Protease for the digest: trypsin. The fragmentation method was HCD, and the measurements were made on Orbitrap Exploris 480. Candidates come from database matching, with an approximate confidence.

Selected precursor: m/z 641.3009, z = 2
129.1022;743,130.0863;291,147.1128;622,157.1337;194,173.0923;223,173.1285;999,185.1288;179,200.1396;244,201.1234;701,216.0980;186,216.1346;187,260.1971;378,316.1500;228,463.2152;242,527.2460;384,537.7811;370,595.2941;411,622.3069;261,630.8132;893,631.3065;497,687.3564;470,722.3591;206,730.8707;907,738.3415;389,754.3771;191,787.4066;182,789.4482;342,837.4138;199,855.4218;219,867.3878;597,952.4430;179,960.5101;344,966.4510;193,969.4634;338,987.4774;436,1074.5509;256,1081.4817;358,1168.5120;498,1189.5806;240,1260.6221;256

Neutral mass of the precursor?
The calculation (m/z − 1.00728) × 2 returns 1280.587 Da.

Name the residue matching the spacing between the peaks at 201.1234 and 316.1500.
The residue matching the gap of 115.0266 is aspartate (D), residue mass 115.0269.

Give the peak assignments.
147.1128 = y1 +K, 463.2152 = y5, 738.3415 = y7 +FQ, 867.3878 = y8 +E, 966.4510 = y9 +V, 1081.4817 = y10 +D, 1168.5120 = y11 +S, 201.1234 = b2 +IS, 316.1500 = b3 +D, 129.1022 = y1-H2O, 130.0863 = y1-NH3, 216.1346 = y2-H2O, 173.1285 = a2

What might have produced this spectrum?
ISDVEFQGDGSK [99%]